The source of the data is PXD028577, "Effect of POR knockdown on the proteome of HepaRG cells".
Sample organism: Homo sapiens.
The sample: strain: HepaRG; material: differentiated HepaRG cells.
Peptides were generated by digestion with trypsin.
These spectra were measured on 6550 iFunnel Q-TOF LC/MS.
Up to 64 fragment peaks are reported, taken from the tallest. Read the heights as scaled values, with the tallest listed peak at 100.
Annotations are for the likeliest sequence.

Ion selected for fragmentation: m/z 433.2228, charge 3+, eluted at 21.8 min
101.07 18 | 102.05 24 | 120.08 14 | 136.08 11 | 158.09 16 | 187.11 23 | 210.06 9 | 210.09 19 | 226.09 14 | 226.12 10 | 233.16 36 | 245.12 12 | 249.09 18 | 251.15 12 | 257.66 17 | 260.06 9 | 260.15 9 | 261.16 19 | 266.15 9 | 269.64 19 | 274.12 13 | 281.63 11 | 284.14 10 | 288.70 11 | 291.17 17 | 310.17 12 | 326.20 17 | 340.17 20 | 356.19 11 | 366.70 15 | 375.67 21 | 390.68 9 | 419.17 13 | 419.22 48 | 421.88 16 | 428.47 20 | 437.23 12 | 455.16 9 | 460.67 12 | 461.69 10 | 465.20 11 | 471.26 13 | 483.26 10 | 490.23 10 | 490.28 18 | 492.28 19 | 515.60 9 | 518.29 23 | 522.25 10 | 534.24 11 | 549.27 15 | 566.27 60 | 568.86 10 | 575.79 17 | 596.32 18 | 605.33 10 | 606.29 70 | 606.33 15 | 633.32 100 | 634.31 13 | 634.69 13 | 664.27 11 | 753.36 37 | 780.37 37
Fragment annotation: y6 at 633.32; b4 at 566.27; y4 at 419.22; b6 at 780.37; Imm-E at 102.05; y5 at 518.29; Imm-Q at 101.07; y3 at 291.17; y7^2 at 366.70; b2 at 251.15; b3 at 437.23; b6^2 at 390.68
Hits:
  HLWEVDVQGSK (very high)
Chemical formula: C58H88N16O18; Error: +0.2 ppm; Bond coverage: 7 of 10; Species: Homo sapiens; Measured neutral mass: 1296.647 Da; Order taken from the database: H1-L2, G9-K11